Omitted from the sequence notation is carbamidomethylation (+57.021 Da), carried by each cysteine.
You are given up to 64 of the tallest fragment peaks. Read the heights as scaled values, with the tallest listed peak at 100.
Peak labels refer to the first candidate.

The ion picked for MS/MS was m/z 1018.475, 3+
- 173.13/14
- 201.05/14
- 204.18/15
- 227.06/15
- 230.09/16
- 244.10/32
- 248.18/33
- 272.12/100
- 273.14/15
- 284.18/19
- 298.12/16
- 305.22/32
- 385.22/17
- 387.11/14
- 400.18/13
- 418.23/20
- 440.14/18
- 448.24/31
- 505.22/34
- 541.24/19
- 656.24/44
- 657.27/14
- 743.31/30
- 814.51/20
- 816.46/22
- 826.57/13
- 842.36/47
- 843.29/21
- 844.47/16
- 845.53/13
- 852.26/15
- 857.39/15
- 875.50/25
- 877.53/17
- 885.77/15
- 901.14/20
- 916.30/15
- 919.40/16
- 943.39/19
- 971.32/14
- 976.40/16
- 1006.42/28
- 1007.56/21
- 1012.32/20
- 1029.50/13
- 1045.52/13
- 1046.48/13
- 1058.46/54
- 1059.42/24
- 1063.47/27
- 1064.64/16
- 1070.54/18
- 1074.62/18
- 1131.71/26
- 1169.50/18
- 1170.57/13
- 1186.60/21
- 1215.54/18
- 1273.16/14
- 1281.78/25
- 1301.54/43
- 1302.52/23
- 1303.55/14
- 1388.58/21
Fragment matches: 230.09 is y2-H2O, 244.10 is a2, 248.18 is y2, 272.12 is b2, 400.18 is a4, 448.24 is y4, 541.24 is b5, 656.24 is b6, 657.27 is b6 13C, 743.31 is b7, 816.46 is b15²⁺, 842.36 is b8, 843.29 is b8 13C, 943.39 is b9, 1012.32 is precursor-H2O³⁺, 1046.48 is y19-H2O²⁺, 1058.46 is b10, 1059.42 is b10 13C, 1070.54 is y10, 1169.50 is b11-NH3, 1170.57 is b11-NH3 13C, 1186.60 is b11, 1215.54 is y11-H2O, 1301.54 is b12, 1302.52 is b12 13C, 1388.58 is b13
Top hit: RDGVLDSVTDQDSKDSTYSM[Oxidation]SSTLSLTK isolated at M+1
Posterior probability: 20%
Lower-ranked matches: RDGVLDSVTDQ[Deamidated]DSKDSTYSM[Oxidation]SSTLSLTK [10%]
The extra dalton could be deamidation or an isotope peak.
Precursor neutral mass: 3052.403 Da (M+1 peak)

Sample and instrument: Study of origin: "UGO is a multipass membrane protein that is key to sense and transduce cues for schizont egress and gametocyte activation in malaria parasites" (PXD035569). The material is from Plasmodium berghei ANKA. Conditions of this sample: strain: ANKA; material: purified gametocytes; extract: co-immunoprecipitation, on-bead trypsin digest. Cleaved with trypsin. These spectra were measured on Orbitrap Fusion Lumos. Fragment masses are of low resolution, good to about 0.5 m/z.